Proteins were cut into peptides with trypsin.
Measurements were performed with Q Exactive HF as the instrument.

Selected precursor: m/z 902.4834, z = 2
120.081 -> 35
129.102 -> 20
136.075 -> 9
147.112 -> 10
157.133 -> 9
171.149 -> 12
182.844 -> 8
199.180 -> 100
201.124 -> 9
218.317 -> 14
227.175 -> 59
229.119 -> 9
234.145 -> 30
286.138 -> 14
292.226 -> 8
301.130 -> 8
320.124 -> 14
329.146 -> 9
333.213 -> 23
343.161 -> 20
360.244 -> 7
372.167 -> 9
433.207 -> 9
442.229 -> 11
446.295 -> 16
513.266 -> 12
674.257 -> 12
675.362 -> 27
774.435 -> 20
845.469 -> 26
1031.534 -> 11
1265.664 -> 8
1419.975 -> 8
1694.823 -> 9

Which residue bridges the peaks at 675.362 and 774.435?
The residue matching the gap of 99.073 is valine (V), residue mass 99.068.

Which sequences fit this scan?
* IILDGFNWAVNDIVSK, probability 99%

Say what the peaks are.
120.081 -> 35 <imm(F)>
129.102 -> 20 <y1-H2O>
136.075 -> 9 <unknown>
147.112 -> 10 <y1>
157.133 -> 9 <unknown>
171.149 -> 12 <unknown>
182.844 -> 8 <unknown>
199.180 -> 100 <a2>
201.124 -> 9 <int(LD-CO)>
218.317 -> 14 <unknown>
227.175 -> 59 <b2>
229.119 -> 9 <int(LD)>
234.145 -> 30 <y2>
286.138 -> 14 <int(LDG)>
292.226 -> 8 <unknown>
301.130 -> 8 <int(NW)>
320.124 -> 14 <int(DGF)>
329.146 -> 9 <int(VND)>
333.213 -> 23 <y3>
343.161 -> 20 <int(NDI)>
360.244 -> 7 <unknown>
372.167 -> 9 <int(NWA)>
433.207 -> 9 <int(LDGF)>
442.229 -> 11 <int(VNDI)>
446.295 -> 16 <y4>
513.266 -> 12 <unknown>
674.257 -> 12 <unknown>
675.362 -> 27 <y6>
774.435 -> 20 <y7>
845.469 -> 26 <y8>
1031.534 -> 11 <y9>
1265.664 -> 8 <unknown>
1419.975 -> 8 <unknown>
1694.823 -> 9 <unknown>